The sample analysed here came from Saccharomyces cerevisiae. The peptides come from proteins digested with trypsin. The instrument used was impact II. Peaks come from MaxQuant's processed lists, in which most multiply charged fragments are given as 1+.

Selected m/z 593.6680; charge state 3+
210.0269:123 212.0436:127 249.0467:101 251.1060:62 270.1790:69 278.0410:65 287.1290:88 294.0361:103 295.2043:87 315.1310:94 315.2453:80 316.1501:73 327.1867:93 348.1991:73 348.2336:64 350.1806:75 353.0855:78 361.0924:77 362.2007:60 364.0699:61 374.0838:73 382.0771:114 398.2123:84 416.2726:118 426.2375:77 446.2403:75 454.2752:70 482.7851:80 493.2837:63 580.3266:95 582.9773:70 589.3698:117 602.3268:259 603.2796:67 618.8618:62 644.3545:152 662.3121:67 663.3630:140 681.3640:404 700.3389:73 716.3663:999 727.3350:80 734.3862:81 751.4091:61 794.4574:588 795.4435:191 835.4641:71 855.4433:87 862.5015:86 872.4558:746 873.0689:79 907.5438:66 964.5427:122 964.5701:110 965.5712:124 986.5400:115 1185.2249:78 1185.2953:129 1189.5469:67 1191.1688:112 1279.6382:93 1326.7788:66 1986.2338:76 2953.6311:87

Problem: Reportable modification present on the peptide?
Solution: No reportable modification.

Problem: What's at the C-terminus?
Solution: R, arginine.

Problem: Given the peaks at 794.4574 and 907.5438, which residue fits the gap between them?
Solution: It works out to 113.0864, which fits leucine or isoleucine (L/I) (residue mass 113.0841).

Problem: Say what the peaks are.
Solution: 315.1310 (internal GEQ) | 350.1806 (y6-NH3++) | 454.2752 (b7++) | 482.7851 (b8++) | 493.2837 (y9++) | 580.3266 (b4) | 602.3268 (y5) | 663.3630 (b5-H2O) | 681.3640 (b5) | 716.3663 (y6) | 794.4574 (b6) | 855.4433 (y8-NH3) | 872.4558 (y8) | 907.5438 (b7) | 964.5701 (b8) | 965.5712 (b8 M+1)

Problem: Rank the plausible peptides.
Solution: RLFYTILGVNGEQLR - high, 99%

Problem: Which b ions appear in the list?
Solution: b4, b5, b6, b7 and b8.

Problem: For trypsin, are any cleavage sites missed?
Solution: 1: after R1.

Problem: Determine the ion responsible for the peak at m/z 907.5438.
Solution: m/z 907.5438 is identified as b7, representing the first 7 residues (RLFYTIL), charge 1+.

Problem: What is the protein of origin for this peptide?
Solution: MIOREX complex component 1 (MRX1, P40050), residues 151 to 165.